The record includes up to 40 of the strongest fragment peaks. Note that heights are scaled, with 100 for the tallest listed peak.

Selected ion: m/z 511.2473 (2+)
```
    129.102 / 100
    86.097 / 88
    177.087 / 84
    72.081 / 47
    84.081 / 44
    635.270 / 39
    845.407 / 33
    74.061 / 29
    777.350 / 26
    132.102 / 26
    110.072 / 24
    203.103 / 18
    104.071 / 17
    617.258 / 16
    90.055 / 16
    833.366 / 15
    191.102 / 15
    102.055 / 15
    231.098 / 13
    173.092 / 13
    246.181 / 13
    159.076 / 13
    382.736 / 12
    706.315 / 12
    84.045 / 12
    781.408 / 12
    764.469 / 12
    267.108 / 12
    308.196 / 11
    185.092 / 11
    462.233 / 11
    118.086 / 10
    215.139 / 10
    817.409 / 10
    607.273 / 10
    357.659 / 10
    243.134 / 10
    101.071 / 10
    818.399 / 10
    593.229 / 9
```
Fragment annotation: 90.055 y1+; 177.087 y2+; 635.270 b5+; 845.407 b7+; 159.076 y2-H2O+; 617.258 b5-H2O+; 357.659 b6-H2O++; 781.408 b7-CH4SO+; 607.273 a5+; 817.409 a7+; 74.061 T immonium; 84.045 E-H2O immonium; 84.081 K-NH3 immonium; 86.097 L/I immonium; 102.055 E immonium
Proposed peptides:
- KEM(ox)ETPLSA, 0.90
Error: +0.3 ppm; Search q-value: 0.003; Protein match: BAG family molecular chaperone regulator 1 (BAG1, Q99933); Residues: 198-206; Taxon: Homo sapiens; Residues the ladder does not order: K1-T5, P6-L7

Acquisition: The biological source of the sample is Homo sapiens. Sample conditions: strain: HMy2.C1R transfected with HLA-B*40:02; material: B lymphoblastoid cells; extract: HLA class I-bound peptides (W6/32 immunoaffinity, acid elution). These peptides were analyzed without prior protease digestion. Precursors were fragmented using HCD; instrument: Q Exactive.